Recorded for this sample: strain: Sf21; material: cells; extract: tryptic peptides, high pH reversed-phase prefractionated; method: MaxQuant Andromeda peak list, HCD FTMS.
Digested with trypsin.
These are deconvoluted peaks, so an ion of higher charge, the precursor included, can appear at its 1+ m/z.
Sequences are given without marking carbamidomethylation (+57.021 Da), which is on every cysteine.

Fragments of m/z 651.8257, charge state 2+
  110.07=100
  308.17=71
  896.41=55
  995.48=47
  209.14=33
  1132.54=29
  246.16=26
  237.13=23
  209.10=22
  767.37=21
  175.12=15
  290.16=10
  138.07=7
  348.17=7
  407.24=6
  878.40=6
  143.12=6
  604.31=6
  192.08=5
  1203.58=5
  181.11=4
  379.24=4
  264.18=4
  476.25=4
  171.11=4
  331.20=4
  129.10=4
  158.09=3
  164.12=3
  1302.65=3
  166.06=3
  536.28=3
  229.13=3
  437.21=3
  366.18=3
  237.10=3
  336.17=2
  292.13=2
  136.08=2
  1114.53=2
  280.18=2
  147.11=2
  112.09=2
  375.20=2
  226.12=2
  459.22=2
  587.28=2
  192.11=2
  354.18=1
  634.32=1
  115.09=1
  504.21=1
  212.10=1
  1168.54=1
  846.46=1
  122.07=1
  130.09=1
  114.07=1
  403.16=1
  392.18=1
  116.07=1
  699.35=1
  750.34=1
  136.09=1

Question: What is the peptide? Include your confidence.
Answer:
- VAHVEYQTEAR (99%)

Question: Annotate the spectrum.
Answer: 110.07 is imm(H), 112.09 is imm(R-NH3), 136.08 is imm(Y), 143.12 is a2, 158.09 is y1-NH3, 171.11 is b2, 175.12 is y1, 181.11 is internal AH-CO, 209.10 is internal AH, 209.14 is internal HV-CO, 229.13 is y2-NH3, 237.13 is internal HV, 246.16 is y2, 280.18 is a3, 290.16 is b3-H2O, 292.13 is internal YQ, 308.17 is b3, 348.17 is internal HVE-H2O, 366.18 is internal HVE, 375.20 is y3, 379.24 is a4, 392.18 is internal VEY, 407.24 is b4, 437.21 is internal AHVE, 459.22 is y4-NH3, 476.25 is y4, 536.28 is b5, 587.28 is y5-NH3, 604.31 is y5, 699.35 is b6, 750.34 is y6-NH3, 767.37 is y6, 878.40 is y7-H2O, 896.41 is y7, 995.48 is y8, 1114.53 is y9-H2O, 1132.54 is y9, 1203.58 is y10, 1302.65 is prec

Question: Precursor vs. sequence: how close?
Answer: The theoretical m/z is 651.8255, which gives an error of +0.3 ppm.

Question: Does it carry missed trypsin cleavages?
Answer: The peptide contains none.

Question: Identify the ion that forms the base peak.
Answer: You are looking at imm(H) at m/z 110.07, which corresponds to the immonium ion of histidine.